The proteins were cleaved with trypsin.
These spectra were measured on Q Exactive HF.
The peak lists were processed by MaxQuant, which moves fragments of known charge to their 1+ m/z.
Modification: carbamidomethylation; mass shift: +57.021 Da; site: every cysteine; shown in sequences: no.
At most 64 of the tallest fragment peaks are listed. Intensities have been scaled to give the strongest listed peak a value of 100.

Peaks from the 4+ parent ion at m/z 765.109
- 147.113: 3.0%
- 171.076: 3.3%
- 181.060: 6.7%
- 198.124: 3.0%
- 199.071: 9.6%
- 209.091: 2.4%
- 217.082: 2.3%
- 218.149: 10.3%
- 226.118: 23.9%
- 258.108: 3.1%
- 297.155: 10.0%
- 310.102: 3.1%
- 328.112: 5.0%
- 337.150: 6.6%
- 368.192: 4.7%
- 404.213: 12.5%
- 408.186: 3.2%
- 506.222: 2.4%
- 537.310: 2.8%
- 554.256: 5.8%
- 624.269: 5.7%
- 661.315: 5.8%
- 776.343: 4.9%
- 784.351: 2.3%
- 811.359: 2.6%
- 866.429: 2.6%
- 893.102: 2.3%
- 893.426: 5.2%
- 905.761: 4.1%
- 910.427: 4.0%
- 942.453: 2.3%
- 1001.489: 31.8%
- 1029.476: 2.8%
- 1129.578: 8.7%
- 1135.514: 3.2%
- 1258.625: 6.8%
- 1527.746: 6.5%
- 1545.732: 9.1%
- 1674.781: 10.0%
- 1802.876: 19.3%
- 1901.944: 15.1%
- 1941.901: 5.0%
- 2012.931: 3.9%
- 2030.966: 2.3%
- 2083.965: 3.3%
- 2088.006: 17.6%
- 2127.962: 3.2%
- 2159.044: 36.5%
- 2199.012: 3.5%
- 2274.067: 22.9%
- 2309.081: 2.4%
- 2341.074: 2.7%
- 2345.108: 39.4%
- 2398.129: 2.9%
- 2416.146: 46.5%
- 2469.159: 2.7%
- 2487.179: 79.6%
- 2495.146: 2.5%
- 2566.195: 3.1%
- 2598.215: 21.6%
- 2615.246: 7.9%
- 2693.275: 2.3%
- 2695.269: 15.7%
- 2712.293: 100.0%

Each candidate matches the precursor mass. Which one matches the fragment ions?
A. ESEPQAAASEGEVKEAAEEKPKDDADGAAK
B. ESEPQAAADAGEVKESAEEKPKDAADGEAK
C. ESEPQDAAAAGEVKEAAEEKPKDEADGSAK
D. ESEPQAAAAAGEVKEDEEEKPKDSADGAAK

It's B: ESEPQAAADAGEVKESAEEKPKDAADGEAK. b and y ions matched in the spectrum: 10 for A, 22 for B, 13 for C and 10 for D.

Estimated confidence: 99%
Peak annotations: y1 = 147.113 | int. PQ-CO = 198.124 | b2-H2O = 199.071 | b2 = 217.082 | y2 = 218.149 | int. PQ = 226.118 | int. AAD = 258.108 | int. PQA = 297.155 | b3-H2O = 328.112 | int. PQAA = 368.192 | y4 = 404.213 | int. PQAAAD = 554.256 | y7 = 661.315 | y8 = 776.343 | b8 = 784.351 | y17-NH3²⁺ = 893.426 | y10 = 1001.489 | y11 = 1129.578 | y12 = 1258.625 | y15 = 1545.732 | y16 = 1674.781 | y17 = 1802.876 | y18 = 1901.944 | y20 = 2088.006 | y21 = 2159.044 | y22 = 2274.067 | y23 = 2345.108 | y24-H2O = 2398.129 | y24 = 2416.146 | y25-H2O = 2469.159 | y25 = 2487.179 | y26-NH3 = 2598.215 | y26 = 2615.246 | y27-NH3 = 2695.269 | y27 = 2712.293